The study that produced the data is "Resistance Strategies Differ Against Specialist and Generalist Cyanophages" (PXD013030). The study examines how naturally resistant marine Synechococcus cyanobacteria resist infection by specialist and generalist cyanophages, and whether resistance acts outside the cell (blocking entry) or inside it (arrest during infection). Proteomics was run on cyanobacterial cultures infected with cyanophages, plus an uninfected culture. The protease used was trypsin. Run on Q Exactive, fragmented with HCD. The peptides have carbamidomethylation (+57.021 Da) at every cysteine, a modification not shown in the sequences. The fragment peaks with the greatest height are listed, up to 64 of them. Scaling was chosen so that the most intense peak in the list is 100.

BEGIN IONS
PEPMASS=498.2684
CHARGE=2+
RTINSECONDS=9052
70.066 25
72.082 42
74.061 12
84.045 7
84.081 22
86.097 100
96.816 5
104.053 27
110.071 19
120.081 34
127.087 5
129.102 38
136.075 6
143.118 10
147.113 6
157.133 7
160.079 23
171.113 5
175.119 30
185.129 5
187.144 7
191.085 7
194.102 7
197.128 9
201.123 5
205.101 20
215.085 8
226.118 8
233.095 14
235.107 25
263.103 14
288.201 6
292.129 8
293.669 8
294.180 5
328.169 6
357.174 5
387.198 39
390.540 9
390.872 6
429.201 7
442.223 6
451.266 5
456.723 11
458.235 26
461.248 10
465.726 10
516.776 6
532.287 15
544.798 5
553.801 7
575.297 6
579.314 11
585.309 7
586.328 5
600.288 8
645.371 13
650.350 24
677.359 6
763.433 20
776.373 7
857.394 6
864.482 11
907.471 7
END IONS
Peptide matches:
1) MTIAGDLFK	probable, 90%
Calculated mass: 994.5158 Da
Backbone bonds with an ion: 6 of 8
Observed mass: 994.522 Da
Cleavage: one end was not made by the enzyme
Fragment matches: 74.061 = imm(T), 84.081 = imm(K-NH3), 86.097 = imm(L/I), 104.053 = imm(M), 120.081 = imm(F), 129.102 = y1-H2O, 147.113 = y1, 205.101 = a2, 215.085 = b2-H2O, 233.095 = b2, 294.180 = y2, 328.169 = b3-H2O, 357.174 = internal IAGD, 579.314 = y5, 650.350 = y6, 763.433 = y7, 864.482 = y8